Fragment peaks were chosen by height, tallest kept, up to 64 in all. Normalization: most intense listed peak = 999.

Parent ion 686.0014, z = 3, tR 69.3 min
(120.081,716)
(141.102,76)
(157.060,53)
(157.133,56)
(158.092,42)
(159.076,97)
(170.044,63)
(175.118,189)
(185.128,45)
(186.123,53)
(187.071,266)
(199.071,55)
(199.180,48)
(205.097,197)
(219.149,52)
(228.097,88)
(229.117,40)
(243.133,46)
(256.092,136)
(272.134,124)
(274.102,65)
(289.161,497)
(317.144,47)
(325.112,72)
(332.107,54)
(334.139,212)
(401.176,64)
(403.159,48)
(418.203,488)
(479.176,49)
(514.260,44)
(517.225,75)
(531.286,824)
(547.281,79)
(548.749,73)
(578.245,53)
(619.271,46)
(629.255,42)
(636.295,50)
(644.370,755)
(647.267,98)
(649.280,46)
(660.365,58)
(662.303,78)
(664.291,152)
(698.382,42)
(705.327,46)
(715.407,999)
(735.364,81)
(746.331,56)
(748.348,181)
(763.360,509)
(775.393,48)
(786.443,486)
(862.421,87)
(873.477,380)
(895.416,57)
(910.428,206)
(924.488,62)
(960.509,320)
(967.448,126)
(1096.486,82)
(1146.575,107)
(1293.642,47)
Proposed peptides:
  [Carbamidomethyl]-KSEDFVFGESSAALLENR [possible, 55%]
  K[Carbamidomethyl]SEDFVFGESSAALLENR [unlikely, 30%]
Assignments, taking the likeliest candidate:
(120.081,716) imm. F
(141.102,76) n/a
(157.060,53) n/a
(157.133,56) AL-CO internal
(158.092,42) y1-NH3
(159.076,97) SA internal
(170.044,63) n/a
(175.118,189) y1
(185.128,45) AL internal
(186.123,53) b1
(187.071,266) GE internal
(199.071,55) n/a
(199.180,48) n/a
(205.097,197) FG internal
(219.149,52) n/a
(228.097,88) n/a
(229.117,40) n/a
(243.133,46) LE internal
(256.092,136) GES-H2O internal
(272.134,124) y2-NH3
(274.102,65) GES internal
(289.161,497) y2
(317.144,47) SSAA internal
(325.112,72) n/a
(332.107,54) SED internal
(334.139,212) FGE internal
(401.176,64) y3-NH3
(403.159,48) n/a
(418.203,488) y3
(479.176,49) SEDF internal
(514.260,44) y4-NH3
(517.225,75) b4
(531.286,824) y4
(547.281,79) n/a
(548.749,73) b9^2
(578.245,53) n/a
(619.271,46) n/a
(629.255,42) n/a
(636.295,50) a5
(644.370,755) y5
(647.267,98) b5-NH3
(649.280,46) n/a
(660.365,58) n/a
(662.303,78) n/a
(664.291,152) b5
(698.382,42) y6-NH3
(705.327,46) n/a
(715.407,999) y6
(735.364,81) a6
(746.331,56) b6-NH3
(748.348,181) n/a
(763.360,509) b6
(775.393,48) n/a
(786.443,486) y7
(862.421,87) n/a
(873.477,380) y8
(895.416,57) n/a
(910.428,206) b7
(924.488,62) n/a
(960.509,320) y9
(967.448,126) b8
(1096.486,82) b9
(1146.575,107) y11
(1293.642,47) y12

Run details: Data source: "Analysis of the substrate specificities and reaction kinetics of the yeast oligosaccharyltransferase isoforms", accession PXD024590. Species: Saccharomyces cerevisiae. Conditions of this sample: strain: BY4742 derivative; material: purified oligosaccharyltransferase complex; genotype: OST3 complex only (ost6 deletion, OST3 overexpression, OST4-1D4 tag); extract: tryptic peptides, EndoH deglycosylated. Protein digestion was performed with trypsin. Fragmentation by HCD; spectra measured on Q Exactive.